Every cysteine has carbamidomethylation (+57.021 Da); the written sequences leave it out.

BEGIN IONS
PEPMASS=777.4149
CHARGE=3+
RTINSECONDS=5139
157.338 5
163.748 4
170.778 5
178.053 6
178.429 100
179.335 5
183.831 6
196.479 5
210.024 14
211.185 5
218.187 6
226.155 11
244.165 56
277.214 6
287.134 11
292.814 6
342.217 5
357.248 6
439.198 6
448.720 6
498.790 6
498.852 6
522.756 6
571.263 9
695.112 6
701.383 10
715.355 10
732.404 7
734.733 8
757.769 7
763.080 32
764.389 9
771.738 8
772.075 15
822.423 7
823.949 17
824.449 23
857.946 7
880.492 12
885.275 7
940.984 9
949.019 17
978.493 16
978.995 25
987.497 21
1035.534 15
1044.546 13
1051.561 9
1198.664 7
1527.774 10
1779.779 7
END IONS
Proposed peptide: (+43.01)-SVGFHLPSREFQVPTFTIPK 40%
Marked peaks:
mz,ion
244.165,y2+
978.995,b17-H2O++ isotope
824.449,y14++ isotope
987.497,b17++
949.019,y16++
823.949,y14++
978.493,b17-H2O++
772.075,prec-NH3+++ isotope
1035.534,b18-NH3++
880.492,y15++
226.155,y2-H2O+
287.134,b3+
1527.774,b13+
571.263,b5+
764.389,b13++
771.738,prec-NH3+++
357.248,y3+

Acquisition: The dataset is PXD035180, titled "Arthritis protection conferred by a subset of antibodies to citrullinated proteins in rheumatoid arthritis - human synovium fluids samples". The sample derives from Homo sapiens. Experimental condition: material: synovial fluid, immunoprecipitated; clinical group: rheumatoid arthritis. Peptides were generated by digestion with trypsin. MS/MS on Orbitrap Fusion Lumos, fragmentation by HCD.